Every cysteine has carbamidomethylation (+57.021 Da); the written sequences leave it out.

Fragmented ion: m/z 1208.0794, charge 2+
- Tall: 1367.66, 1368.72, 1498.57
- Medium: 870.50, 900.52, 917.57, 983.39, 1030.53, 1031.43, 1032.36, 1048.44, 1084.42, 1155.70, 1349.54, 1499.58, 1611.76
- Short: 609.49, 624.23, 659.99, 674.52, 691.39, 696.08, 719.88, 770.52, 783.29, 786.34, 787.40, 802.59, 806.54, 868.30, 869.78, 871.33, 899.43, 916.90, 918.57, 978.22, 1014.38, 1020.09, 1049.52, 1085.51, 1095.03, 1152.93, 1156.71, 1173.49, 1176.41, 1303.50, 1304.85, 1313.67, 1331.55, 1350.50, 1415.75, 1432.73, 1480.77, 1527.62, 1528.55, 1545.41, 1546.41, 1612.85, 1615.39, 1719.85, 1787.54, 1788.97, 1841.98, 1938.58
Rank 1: ILYANTQLMPDATISSSETGM[Oxidation]R
Reliability: near certain, 99%
Lower-ranked matches: none close
Molecular formula: C101H167N27O37S2 | Calculated mass: 2414.1458 Da | Bonds covered: 9 of 21 | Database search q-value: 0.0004 | From protein: DNA integrity scanning protein DisA (disA, P37573) | Position in protein: 89-110 | Species: Bacillus subtilis | Neutral mass: 2414.144 Da | Stretches of unproven order: Y3-Q7, P10-D11, I14-S15, S17-R22
Annotation:
m/z 783.29: y7
m/z 983.39: y9
m/z 1084.42: y10
m/z 1155.70: y11
m/z 1367.66: y13
m/z 1498.57: y14
m/z 1611.76: y15
m/z 806.54: y15²⁺
m/z 1095.03: y20²⁺
m/z 917.57: b8
m/z 1048.44: b9
m/z 1331.55: b12
m/z 1432.73: b13
m/z 1719.85: b16
m/z 1349.54: y13-H2O
m/z 1480.77: y14-H2O
m/z 787.40: b7-NH3
m/z 899.43: b8-H2O
m/z 900.52: b8-NH3
m/z 1030.53: b9-H2O
m/z 1031.43: b9-NH3
m/z 1313.67: b12-H2O
m/z 1527.62: b14-H2O
m/z 870.50: y8 or y16²⁺
m/z 918.57: b8 isotope
m/z 1032.36: b9-NH3 isotope
m/z 1049.52: b9 isotope
m/z 1085.51: y10 isotope
m/z 1156.71: y11 isotope
m/z 1368.72: y13 isotope
m/z 1499.58: y14 isotope
m/z 1528.55: b14-H2O isotope
m/z 1612.85: y15 isotope

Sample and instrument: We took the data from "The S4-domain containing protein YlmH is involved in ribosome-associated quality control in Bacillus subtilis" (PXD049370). The sample analysed here came from Bacillus subtilis subsp. subtilis str. 168. The study looks for new ribosome rescue factors in Bacillus subtilis and identifies YlmH as a ribosome-associated quality control factor. Proteomics of anti-FLAG pull-downs (YlmH-FLAG, other tagged proteins and an untagged control) confirmed that YlmH co-purifies with 50S ribosomal subunit proteins. enzyme=trypsin. MS used: Q Exactive Plus. Low-resolution MS/MS; allow 0.5 m/z on fragment masses.